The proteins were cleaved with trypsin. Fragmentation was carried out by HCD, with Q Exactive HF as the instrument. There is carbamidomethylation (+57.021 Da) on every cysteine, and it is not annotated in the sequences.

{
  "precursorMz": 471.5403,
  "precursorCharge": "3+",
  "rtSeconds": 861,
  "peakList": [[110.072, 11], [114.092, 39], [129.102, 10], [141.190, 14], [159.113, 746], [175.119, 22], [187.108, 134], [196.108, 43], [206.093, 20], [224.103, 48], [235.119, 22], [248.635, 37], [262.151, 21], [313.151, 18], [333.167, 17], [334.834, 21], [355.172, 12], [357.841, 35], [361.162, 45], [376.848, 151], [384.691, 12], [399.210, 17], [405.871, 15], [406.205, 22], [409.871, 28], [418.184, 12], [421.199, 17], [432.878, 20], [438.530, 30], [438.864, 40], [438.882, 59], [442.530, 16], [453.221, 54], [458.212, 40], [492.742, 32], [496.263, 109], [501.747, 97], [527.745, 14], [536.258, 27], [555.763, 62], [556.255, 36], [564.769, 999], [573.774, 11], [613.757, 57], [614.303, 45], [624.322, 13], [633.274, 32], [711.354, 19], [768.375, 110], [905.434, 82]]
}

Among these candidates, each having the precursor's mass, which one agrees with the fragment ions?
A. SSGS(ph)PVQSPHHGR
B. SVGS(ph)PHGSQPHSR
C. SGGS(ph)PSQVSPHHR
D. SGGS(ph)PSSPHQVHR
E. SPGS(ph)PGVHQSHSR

B - SVGS(ph)PHGSQPHSR.

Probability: 99%
Matched peaks:
- 175.119: y1
- 262.151: y2
- 399.210: y3
- 496.263: y4
- 248.635: y4++
- 624.322: y5
- 711.354: y6
- 768.375: y7
- 384.691: y7++
- 905.434: y8
- 453.221: y8++
- 501.747: y9++
- 613.757: y11++
- 442.530: y12+++
- 187.108: b2
- 492.742: y9-H2O++
- 536.258: y10-H3PO4++
- 564.769: y11-H3PO4++
- 614.303: y12-H3PO4++
- 313.151: b4-H3PO4
- 159.113: a2
- 438.882: prec-H3PO4+++
- 235.119: int PH
- 110.072: imm. H